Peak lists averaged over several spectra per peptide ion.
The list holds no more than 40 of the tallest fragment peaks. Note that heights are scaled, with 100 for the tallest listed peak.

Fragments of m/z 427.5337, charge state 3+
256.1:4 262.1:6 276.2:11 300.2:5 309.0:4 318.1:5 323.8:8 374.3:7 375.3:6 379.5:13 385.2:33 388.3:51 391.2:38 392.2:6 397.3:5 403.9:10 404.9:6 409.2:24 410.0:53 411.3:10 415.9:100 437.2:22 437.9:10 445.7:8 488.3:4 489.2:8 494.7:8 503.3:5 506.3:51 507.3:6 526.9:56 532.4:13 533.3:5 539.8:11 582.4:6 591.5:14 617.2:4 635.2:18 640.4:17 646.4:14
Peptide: RVEFNEDDTR (99%)
Modifications: none
Molecular formula: C52H81N17O21
Calculated monoisotopic mass: 1279.5793 Da
Matched intensity: 41%
Cleavages seen: 6 of 9
From protein: Eukaryotic translation initiation factor 3 subunit I (sum1, P79083)
Position in protein: 98-107
Protein's organism: Schizosaccharomyces pombe
Stretches of unproven order: R1-E3, T9-R10
Assignments: 276.2 = y2, 318.1 = y5^2, 323.8 = b5^2, 385.2 = b3, 388.3 = b6^2, 391.2 = y3, 392.2 = y3+i, 445.7 = b7^2, 488.3 = y4-H2O, 489.2 = y4-NH3, 503.3 = b8^2, 506.3 = y4, 507.3 = y4+i, 532.4 = b4, 533.3 = b4+i, 635.2 = y5, 646.4 = b5

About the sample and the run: Taxonomy: Schizosaccharomyces pombe. Fragmentation technique: CID. Fragment m/z values are accurate only to about 0.5.